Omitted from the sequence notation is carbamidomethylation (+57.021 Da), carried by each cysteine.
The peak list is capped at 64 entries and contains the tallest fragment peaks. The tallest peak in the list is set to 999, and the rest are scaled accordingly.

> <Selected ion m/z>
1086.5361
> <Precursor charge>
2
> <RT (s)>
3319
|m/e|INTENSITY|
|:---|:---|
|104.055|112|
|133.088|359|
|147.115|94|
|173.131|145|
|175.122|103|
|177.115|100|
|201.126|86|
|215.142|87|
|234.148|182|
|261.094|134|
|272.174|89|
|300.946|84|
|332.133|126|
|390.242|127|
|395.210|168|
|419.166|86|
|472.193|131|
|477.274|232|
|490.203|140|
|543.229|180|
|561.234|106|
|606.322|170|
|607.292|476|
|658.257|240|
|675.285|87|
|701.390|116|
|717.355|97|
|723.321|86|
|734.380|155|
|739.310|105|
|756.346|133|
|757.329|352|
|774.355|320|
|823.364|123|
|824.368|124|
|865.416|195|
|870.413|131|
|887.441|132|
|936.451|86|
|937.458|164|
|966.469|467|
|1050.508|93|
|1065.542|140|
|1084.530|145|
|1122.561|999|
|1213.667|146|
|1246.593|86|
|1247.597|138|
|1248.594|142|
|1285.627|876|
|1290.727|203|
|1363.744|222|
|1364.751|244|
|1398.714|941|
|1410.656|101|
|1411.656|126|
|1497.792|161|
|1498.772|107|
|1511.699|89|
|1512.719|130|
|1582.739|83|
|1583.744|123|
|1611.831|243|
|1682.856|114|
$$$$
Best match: GTMEAANVLYGVTMQESGVSK
Confidence in the match: 0.99
Other contenders: none in contention
Modifications: none
Chemical formula: C91H150N24O33S2
Precursor error: +15.6 ppm
Explained intensity: 64%
Observed mass: 2171.058 Da
Order not fixed by the main ion series: G1-E4, G18-V19
Fragment assignments:
ion	m/z
M immonium	104.055
y1	147.115
internal VT-CO	173.131
internal VT	201.126
y2	234.148
internal ME	261.094
internal MEA	332.133
y4	390.242
b4	419.166
b5-H2O	472.193
y5	477.274
b5	490.203
b6-H2O	543.229
y6	606.322
b7-NH3	658.257
b7	675.285
y7-NH3	717.355
y7	734.380
b8-H2O	756.346
b8-NH3	757.329
b8	774.355
y8	865.416
b9-NH3	870.413
b9	887.441
y9	966.469
b10	1050.508
y10	1065.542
y11	1122.561
y12	1285.627
y13	1398.714
y14	1497.792
y15	1611.831
y16	1682.856

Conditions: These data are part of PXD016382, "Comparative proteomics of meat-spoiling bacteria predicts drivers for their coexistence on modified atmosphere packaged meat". Experimental condition: material: bacterial cells; medium: meat simulation medium; time: exponential growth phase. Digestion of the proteins employed trypsin. Acquisition: HCD on Q Exactive HF-X.